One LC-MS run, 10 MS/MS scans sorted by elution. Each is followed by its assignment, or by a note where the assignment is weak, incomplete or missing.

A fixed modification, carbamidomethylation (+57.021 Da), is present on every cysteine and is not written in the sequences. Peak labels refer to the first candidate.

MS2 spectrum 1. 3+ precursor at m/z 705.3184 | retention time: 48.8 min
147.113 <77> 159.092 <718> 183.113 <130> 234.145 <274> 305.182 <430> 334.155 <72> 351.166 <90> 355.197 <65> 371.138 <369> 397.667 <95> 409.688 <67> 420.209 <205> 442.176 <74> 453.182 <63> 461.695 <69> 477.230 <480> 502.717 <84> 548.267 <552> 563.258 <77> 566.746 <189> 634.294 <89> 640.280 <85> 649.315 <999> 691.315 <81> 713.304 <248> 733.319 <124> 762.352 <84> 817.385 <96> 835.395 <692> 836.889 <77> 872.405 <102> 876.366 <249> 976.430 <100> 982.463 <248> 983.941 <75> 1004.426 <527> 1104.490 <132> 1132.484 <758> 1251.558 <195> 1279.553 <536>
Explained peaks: 147.113: y(1) +K, 234.145: y(2) +S, 835.395: y(7), 1279.553: b(10), 640.280: b(10)++, 817.385: y(7)-H2O, 409.688: y(7)-NH3++
Putative peptide: [Gln->pyro-Glu]-QDM[Oxidation]ACLIREYQEVMNSK
Conf.: 60%

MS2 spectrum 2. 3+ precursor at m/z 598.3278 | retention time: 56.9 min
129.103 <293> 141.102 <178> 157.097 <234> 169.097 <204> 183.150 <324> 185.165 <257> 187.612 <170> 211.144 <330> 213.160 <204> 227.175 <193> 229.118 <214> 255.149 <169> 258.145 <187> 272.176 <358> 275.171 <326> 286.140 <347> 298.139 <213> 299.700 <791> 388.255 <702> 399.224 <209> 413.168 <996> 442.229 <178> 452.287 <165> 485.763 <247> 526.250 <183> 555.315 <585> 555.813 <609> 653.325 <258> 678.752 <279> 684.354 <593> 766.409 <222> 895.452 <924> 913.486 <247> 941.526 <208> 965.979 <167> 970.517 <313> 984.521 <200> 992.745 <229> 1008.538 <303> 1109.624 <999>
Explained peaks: 275.171: y(2) +QK, 388.255: y(3) +L, 299.700: y(5)++ +PI, 941.526: y(8) +EDV, 1109.624: y(10) +PA, 555.315: y(10)++, 286.140: b(3) +GDL, 442.229: b(5) +GV, 684.354: b(7) +EL, 129.103: y(1)-H2O, 258.145: a(3), 298.139: internal PAE, 399.224: internal LGVE, 413.168: internal PAED, 452.287: internal PILQ, 555.813: y(10)++ iso1
Putative peptide: GDLGVELPAEDVPILQK
Conf.: 90%
Chemical formula: C80H133N19O27
Bond coverage: 7 of 16
Protein match: Pyruvate kinase 2 (pyk2, P73534)
Species: Synechocystis sp.

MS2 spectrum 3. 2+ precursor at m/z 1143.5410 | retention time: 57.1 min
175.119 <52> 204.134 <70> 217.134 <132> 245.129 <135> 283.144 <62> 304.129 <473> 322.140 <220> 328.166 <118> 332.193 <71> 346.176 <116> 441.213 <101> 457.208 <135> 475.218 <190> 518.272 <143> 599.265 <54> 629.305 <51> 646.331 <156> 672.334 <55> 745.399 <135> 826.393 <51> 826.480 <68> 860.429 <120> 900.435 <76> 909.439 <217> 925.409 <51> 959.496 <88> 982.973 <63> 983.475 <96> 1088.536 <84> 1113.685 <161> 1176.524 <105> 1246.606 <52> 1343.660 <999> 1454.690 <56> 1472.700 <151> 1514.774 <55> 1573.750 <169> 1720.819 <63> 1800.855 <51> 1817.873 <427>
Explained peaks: 204.134: y(2) +GK, 332.193: y(3) +Q, 518.272: y(4) +W, 646.331: y(5) +Q, 745.399: y(6) +V, 860.429: y(7) +D, 959.496: y(8) +V, 1088.536: y(9) +E, 1246.606: y(11) +SA, 1343.660: y(12) +P, 672.334: y(12)++, 1472.700: y(13) +E, 1573.750: y(14) +T, 1720.819: y(15) +F, 1817.873: y(16) +P, 909.439: y(16)++, 982.973: y(17)++ +F, 322.140: b(3) +ASY, 629.305: y(5)-NH3, 1454.690: y(13)-H2O, 1800.855: y(16)-NH3, 900.435: y(16)-H2O++, 304.129: b(3)-H2O, 925.409: b(8)-H2O, 217.134: internal FP-CO, 245.129: internal FP, 328.166: internal PFT-H2O, 346.176: internal PFT, 475.218: internal PFTE, 599.265: internal PSAEVD, 983.475: y(17)++ iso1
Putative peptide: ASYFPFTEPSAEVDVQWQGK
Conf.: 99%
Chemical formula: C106H148N24O33
Bond coverage: 15 of 19
Protein match: Phenylalanine--tRNA ligase alpha subunit (pheS, Q55187)
Species: Synechocystis sp.

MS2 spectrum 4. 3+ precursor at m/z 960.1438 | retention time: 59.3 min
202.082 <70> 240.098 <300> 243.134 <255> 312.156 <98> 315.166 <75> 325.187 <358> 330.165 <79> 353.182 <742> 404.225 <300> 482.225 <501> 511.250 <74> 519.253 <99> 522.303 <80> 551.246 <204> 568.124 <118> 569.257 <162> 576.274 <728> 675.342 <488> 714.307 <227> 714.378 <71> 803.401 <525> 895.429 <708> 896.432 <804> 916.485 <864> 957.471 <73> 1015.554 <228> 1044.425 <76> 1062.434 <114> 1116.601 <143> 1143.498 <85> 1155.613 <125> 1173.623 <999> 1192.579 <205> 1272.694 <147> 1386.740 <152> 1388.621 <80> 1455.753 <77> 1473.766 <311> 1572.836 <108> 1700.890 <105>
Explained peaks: 404.225: y(4), 519.253: y(5) +D, 576.274: y(6) +G, 675.342: y(7) +V, 803.401: y(8) +Q, 916.485: y(9) +L, 1015.554: y(10) +V, 1116.601: y(11) +T, 1173.623: y(12) +G, 1272.694: y(13) +V, 1386.740: y(14) +N, 1473.766: y(15) +S, 1572.836: y(16) +V, 1700.890: y(17) +Q, 1155.613: y(12)-H2O, 1455.753: y(15)-H2O, 240.098: b(2)-NH3, 353.182: b(3)-NH3, 482.225: b(4)-NH3, 569.257: b(5)-NH3, 1062.434: b(9)-NH3, 1388.621: b(12)-NH3, 202.082: internal SN, 243.134: internal IE, 312.156: internal IES-H2O, 315.166: internal QSV, 330.165: internal IES
Putative peptide: QQIESYDQSVQVSNVGTVLQVGDGTAR
Conf.: 99%
Chemical formula: C120H196N36O46
Bond coverage: 14 of 26
Protein match: ATP synthase subunit alpha (atpA, P27179)
Species: Synechocystis sp.

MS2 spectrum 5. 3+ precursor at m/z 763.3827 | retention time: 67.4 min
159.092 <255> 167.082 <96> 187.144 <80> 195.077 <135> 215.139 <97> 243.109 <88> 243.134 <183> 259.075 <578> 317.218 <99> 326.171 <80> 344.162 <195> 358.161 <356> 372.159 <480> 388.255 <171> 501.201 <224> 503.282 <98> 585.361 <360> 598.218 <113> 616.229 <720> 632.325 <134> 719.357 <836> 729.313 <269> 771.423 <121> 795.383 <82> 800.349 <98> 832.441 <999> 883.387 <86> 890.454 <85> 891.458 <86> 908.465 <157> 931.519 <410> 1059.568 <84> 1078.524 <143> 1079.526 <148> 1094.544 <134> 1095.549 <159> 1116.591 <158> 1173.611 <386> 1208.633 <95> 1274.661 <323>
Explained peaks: 317.218: y(3) +GLK, 388.255: y(4) +A, 503.282: y(5) +D, 632.325: y(6) +E, 719.357: y(7) +S, 832.441: y(8) +I, 1059.568: y(10) +QV, 1116.591: y(11) +G, 1173.611: y(12) +G, 1274.661: y(13) +T, 259.075: b(2) +[Gln->pyro-Glu]-QM[Oxidation], 372.159: b(3) +L, 501.201: b(4) +E, 616.229: b(5) +D, 729.313: b(6) +I, 800.349: b(7) +A, 195.077: b(2)-CH4SO, 598.218: b(5)-H2O, 883.387: b(8)-H2O, 344.162: a(3), 187.144: internal TL-CO, 215.139: internal TL, 243.109: internal GGQ, 243.134: internal LE, 358.161: internal LED
Putative peptide: [Gln->pyro-Glu]-QM[Oxidation]LEDIATLTGGQVISEDAGLK
Conf.: 99%
Chemical formula: C97H162N24O37S
Bond coverage: 16 of 21
Protein match: Chaperonin GroEL 1 (groEL1, Q05972)
Species: Synechocystis sp.

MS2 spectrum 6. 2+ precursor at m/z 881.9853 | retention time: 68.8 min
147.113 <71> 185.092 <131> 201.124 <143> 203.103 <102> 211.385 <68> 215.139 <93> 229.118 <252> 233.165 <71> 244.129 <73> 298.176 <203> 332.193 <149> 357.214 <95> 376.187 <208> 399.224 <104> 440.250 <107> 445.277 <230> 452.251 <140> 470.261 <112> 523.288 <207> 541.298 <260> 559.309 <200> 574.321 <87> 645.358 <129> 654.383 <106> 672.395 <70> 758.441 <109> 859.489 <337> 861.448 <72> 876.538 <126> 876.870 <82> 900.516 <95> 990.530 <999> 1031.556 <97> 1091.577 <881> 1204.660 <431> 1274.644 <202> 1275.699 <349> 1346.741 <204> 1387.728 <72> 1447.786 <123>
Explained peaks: 147.113: y(1) +K, 332.193: y(4) +GGA, 445.277: y(5) +L, 574.321: y(6) +E, 645.358: y(7) +A, 758.441: y(8) +L, 859.489: y(9) +T, 990.530: y(10) +M, 1091.577: y(11) +T, 1204.660: y(12) +I, 1275.699: y(13) +A, 1346.741: y(14) +A, 1447.786: y(15) +T, 203.103: b(2) +TT, 559.309: b(6), 672.395: b(7) +I, 201.124: y(2)-NH3, 185.092: b(2)-H2O, 298.176: b(3)-H2O, 399.224: b(4)-H2O, 470.261: b(5)-H2O, 541.298: b(6)-H2O, 654.383: b(7)-H2O, 215.139: internal TL, 244.129: internal TAA, 357.214: internal LTAA
Putative peptide: TTLTAAITMTLAELGGAK
Conf.: 99%
Chemical formula: C76H135N19O26S
Bond coverage: 14 of 17
Protein match: Elongation factor Tu (tuf, P74227)
Species: Synechocystis sp.

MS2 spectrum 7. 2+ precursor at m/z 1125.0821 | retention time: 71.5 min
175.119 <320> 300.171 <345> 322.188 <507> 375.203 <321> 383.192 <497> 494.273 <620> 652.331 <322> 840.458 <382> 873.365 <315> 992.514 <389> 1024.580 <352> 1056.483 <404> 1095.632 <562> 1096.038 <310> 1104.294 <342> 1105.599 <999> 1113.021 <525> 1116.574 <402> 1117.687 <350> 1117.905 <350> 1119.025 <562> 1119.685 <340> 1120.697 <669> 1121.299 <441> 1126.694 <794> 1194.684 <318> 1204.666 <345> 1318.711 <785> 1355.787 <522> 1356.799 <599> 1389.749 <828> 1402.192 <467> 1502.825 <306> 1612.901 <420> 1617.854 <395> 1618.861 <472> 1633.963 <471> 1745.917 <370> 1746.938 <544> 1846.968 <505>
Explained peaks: 175.119: y(1) +R, 494.273: y(4) +FTA, 992.514: y(9), 1105.599: y(10) +L, 1204.666: y(11) +V, 1318.711: y(12) +N, 1389.749: y(13) +A, 1502.825: y(14) +L, 1617.854: y(15) +D, 1745.917: y(17) +GA, 1846.968: y(18) +T, 1116.574: p-NH3++, 1618.861: y(15) iso1
Putative peptide: TPGFTGADLANVLNEAAIFTAR
Conf.: 99%
Chemical formula: C100H157N27O32
Bond coverage: 11 of 21
Protein match: ATP-dependent zinc metalloprotease FtsH 1 (ftsH1, P73179)
Species: Synechocystis sp.

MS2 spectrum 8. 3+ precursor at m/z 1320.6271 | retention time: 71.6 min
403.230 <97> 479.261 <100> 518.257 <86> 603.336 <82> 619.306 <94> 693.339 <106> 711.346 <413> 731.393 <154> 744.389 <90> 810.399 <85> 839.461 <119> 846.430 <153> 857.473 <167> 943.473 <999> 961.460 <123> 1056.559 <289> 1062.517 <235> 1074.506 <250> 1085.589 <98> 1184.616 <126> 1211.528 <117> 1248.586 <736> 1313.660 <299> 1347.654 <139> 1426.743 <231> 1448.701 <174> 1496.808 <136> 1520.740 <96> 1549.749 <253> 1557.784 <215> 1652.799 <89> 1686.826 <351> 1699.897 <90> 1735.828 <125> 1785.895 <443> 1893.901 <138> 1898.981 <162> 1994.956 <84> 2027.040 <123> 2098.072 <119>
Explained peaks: 403.230: y(3) +LDR, 518.257: y(4) +D, 619.306: y(5) +T, 846.430: y(7) +NL, 961.460: y(8) +D, 1248.586: y(10) +WT, 1347.654: y(11) +V, 1448.701: y(12) +T, 1549.749: y(13) +T, 1735.828: y(14) +W, 1893.901: y(16) +GT, 1994.956: y(17) +T, 711.346: b(7), 1520.740: b(16), 693.339: b(7)-H2O, 479.261: internal PQPGV
Putative peptide: MTPQPGVPAEEAAAAVAAESSTGTWTTVWTDNLTDLDR
Conf.: 90%
Chemical formula: C170H263N45O62S
Bond coverage: 14 of 37
Protein match: Ribulose bisphosphate carboxylase large chain (cbbL, P54205)
Species: Synechocystis sp.

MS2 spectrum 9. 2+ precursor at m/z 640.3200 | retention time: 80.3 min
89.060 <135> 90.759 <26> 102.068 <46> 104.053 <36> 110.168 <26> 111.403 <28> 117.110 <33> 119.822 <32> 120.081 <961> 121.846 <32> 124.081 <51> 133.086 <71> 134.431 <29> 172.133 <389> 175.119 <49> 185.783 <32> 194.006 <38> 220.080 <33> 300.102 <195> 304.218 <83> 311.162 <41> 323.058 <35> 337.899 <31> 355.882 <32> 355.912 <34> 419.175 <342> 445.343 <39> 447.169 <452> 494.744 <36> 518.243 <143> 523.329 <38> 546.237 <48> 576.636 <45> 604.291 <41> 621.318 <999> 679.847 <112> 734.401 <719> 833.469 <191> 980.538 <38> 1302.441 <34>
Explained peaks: 175.119: y(1) +R, 621.318: y(5), 311.162: y(5)++, 734.401: y(6) +L, 833.469: y(7) +V, 980.538: y(8) +F, 300.102: b(3) +[Gln->pyro-Glu]-QGM, 447.169: b(4) +F, 546.237: b(5) +V, 604.291: y(5)-NH3, 419.175: a(4), 518.243: a(5), 104.053: imm. M, 120.081: imm. F
Putative peptide: [Gln->pyro-Glu]-QGMFVLPFMAR
Conf.: 99%
Chemical formula: C60H90N14O13S2
Bond coverage: 5 of 10
Protein match: Photosystem II CP47 reaction center protein (psbB, P05429)
Species: Synechocystis sp.

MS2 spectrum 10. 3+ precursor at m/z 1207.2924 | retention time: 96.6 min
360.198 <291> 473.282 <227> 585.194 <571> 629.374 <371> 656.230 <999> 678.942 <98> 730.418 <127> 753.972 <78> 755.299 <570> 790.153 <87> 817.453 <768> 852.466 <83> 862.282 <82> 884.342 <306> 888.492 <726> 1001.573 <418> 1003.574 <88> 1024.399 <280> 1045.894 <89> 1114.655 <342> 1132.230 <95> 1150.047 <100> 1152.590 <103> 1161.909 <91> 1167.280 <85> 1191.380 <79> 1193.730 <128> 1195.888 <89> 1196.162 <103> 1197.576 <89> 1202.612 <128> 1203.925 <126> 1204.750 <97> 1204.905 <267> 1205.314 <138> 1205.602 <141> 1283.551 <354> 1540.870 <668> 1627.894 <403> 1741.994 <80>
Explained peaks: 360.198: y(3) +GQR, 473.282: y(4) +I, 629.374: y(6) +GV, 730.418: y(7) +T, 817.453: y(8) +S, 888.492: y(9) +A, 1001.573: y(10) +L, 1114.655: y(11) +L, 1540.870: y(15), 1627.894: y(16) +S, 585.194: b(5), 656.230: b(6) +A, 755.299: b(7) +V, 884.342: b(8) +E, 1283.551: b(12), 1024.399: b(10)-H2O
Putative peptide: [Gln->pyro-Glu]-QGWDDAVESAQLLAQGLNISPESILLASTGVIGQR
Conf.: 90%
Chemical formula: C158H255N43O54
Bond coverage: 15 of 34
Protein match: Arginine biosynthesis bifunctional protein ArgJ (argJ, P74122)
Species: Synechocystis sp.

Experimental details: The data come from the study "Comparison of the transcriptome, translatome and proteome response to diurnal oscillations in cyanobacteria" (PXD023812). In terms of species, the sample is from Synechocystis sp. PCC 6803 substr. GT-I. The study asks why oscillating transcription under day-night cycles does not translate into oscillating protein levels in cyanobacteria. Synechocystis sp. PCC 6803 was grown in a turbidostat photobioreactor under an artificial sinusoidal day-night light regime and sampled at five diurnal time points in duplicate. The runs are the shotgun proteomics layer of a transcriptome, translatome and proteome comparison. Experimental condition: strain: PCC 6803 substrain GT-I; material: cells; medium: BG-11; setting: turbidostat photobioreactor, artificial day-night light regime, 7% CO2. The protease here was trypsin. How were the spectra acquired? On Q Exactive HF, using HCD.